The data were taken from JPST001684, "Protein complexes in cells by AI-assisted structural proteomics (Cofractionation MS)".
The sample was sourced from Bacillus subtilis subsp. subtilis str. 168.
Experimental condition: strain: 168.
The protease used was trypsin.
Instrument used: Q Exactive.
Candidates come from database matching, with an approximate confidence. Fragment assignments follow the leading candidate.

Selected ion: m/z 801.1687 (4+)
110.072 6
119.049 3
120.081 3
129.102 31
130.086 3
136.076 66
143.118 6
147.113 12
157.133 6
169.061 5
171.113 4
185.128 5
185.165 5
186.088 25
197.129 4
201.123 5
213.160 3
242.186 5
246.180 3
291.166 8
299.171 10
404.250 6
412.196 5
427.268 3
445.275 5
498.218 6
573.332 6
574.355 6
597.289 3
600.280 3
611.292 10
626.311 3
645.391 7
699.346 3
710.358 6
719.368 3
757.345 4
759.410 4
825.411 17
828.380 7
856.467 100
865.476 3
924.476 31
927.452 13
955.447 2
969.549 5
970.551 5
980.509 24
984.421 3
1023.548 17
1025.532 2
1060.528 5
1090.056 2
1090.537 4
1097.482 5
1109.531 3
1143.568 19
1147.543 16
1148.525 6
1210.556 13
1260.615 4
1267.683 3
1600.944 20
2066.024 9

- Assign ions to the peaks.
  147.113 -> y1 +K | 246.180 -> y2 +V | 445.275 -> y4 +QA | 573.332 -> y5 +Q | 759.410 -> y6 +W | 856.467 -> y7 +P | 969.549 -> y8 +I | 2066.024 -> y17 | 1090.056 -> y18++ +I | 186.088 -> b2 +AN | 299.171 -> b3 +L | 427.268 -> b4 +K | 825.411 -> b8 | 924.476 -> b9 +V | 1023.548 -> b10 +V | 1060.528 -> b19++ | 129.102 -> y1-H2O | 130.086 -> y1-NH3 | 169.061 -> b2-NH3 | 143.118 -> AV-CO internal | 171.113 -> AV internal | 185.165 -> VI-CO internal | 213.160 -> VI internal | 242.186 -> LK internal | 412.196 -> PWQ internal | 498.218 -> PGDEV internal | 597.289 -> PGDEVV internal | 611.292 -> PWQQA internal | 710.358 -> PWQQAV internal | 110.072 -> immonium H | 136.076 -> immonium Y | 970.551 -> y8 13C

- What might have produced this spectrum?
  * ANLKPGDEVVITYMEHHANIIPWQQAVK | 99%

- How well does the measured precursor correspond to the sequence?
  Taking 801.1683 as the calculated m/z, the error equals +0.5 ppm.